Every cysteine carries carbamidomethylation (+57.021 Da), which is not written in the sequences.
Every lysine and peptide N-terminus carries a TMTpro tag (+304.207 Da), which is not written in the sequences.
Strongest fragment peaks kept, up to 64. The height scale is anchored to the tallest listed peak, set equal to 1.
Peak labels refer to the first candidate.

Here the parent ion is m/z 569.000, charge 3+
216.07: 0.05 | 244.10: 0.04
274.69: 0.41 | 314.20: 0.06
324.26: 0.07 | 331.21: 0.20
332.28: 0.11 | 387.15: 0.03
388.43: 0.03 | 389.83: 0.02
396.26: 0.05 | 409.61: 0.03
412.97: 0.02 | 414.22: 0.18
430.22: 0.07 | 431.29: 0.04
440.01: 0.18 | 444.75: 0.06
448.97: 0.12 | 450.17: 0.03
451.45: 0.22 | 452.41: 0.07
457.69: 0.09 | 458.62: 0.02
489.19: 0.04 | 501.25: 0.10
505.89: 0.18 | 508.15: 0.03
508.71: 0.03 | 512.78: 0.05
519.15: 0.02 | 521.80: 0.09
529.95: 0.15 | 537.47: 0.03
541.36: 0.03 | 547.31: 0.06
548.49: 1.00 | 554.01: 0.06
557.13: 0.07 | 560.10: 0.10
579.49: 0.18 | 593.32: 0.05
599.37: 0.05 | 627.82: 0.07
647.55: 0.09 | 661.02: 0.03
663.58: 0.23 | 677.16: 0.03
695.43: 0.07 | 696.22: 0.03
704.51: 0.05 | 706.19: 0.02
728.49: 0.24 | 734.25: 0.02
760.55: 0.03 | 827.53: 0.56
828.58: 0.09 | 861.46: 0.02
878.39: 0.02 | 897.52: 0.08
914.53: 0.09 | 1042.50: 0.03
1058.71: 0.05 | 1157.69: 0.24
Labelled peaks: 451.45 y1+ | 548.49 y2+ | 274.69 y2++ | 663.58 y3+ | 396.26 y4++ | 440.01 y5++ | 728.49 b3+ | 827.53 b4+ | 414.22 b4++ | 914.53 b5+ | 457.69 b5++ | 521.80 b6++ | 1157.69 b7+ | 579.49 b7++ | 448.97 b5-H2O++ | 537.47 a2+ | 828.58 b4+ M+1
Match: FIYVSQDPK, 99%
Modified residues: only the fixed ones; Formula: C68[13C]14H127N13[15N]4O21; Share of listed intensity explained: 61%; Cleavages seen: 6 of 8; Protein: Trifunctional enzyme subunit beta, mitochondrial (Hadhb, Q99JY0); Residues: 341-349; Protein's organism: Mus musculus; Neutral mass: 1703.978 Da; Termini: one end was not made by the enzyme

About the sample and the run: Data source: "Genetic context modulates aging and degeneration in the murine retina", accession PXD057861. Derived from Mus musculus. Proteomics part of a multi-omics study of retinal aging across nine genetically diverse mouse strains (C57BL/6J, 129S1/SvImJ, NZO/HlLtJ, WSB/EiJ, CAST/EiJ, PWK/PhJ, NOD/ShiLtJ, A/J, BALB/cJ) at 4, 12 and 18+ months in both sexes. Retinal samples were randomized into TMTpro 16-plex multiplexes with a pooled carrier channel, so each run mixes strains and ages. Enzyme used for proteolysis: trypsin. For these measurements the instrument was Orbitrap Eclipse and fragmentation was done by CID. Fragments were measured at unit resolution, so match them within 0.5 m/z.